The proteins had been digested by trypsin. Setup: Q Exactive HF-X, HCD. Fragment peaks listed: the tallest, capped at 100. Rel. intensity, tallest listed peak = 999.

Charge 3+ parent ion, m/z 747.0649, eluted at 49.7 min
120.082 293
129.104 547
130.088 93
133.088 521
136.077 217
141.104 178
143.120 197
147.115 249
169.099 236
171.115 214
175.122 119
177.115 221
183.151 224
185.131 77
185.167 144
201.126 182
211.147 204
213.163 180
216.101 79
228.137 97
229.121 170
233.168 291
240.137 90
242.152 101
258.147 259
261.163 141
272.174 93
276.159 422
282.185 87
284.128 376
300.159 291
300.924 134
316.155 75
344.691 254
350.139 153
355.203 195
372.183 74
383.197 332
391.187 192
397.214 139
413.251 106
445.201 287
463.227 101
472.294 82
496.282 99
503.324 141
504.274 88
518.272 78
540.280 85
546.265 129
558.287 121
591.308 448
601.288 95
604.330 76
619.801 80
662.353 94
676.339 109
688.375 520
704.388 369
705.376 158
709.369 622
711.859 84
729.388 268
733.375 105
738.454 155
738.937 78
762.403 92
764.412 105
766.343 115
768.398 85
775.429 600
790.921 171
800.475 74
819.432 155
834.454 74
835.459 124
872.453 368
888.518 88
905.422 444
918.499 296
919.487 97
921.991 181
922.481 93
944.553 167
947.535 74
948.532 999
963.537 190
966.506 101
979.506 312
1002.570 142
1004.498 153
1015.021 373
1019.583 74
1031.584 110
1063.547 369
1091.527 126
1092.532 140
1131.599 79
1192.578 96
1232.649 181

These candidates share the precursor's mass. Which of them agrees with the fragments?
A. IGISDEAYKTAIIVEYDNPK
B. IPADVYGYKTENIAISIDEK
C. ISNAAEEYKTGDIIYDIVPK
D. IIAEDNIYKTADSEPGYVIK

Pick B, IPADVYGYKTENIAISIDEK. Matched b and y ion counts: 4 for A, 23 for B, 3 for C and 3 for D.

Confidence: 0.99
Ion assignments: y1 = 147.115, y2 = 276.159, y3 = 391.187, y4 = 504.274, y5 = 591.308, y6 = 704.388, y7 = 775.429, y8 = 888.518, y10 = 1131.599, y11 = 1232.649, y13^2 = 762.403, y14^2 = 790.921, y15^2 = 872.453, y16^2 = 921.991, y17^2 = 979.506, y18^2 = 1015.021, y19^2 = 1063.547, y19^3 = 709.369, b2 = 211.147, b3 = 282.185, b4 = 397.214, b5 = 496.282, b12^2 = 676.339, b14^2 = 768.398, y1-H2O = 129.104, y1-NH3 = 130.088, y2-H2O = 258.147, a2 = 183.151, int PAD = 284.128, int SID = 316.155, int PADV = 383.197, int SIDE = 445.201, int PADVY = 546.265, Imm-Y = 136.077
Further peaks fit a co-eluting peptide: GLETSVGDEGGFAPR, 2+, precursor 746.37. Ions: b2 = 171.115, y1 = 175.122, y2 = 272.174, b3 = 300.159, y6 = 604.330, y7 = 733.375, y9 = 905.422, y10 = 1004.498, y11 = 1091.527, y12 = 1192.578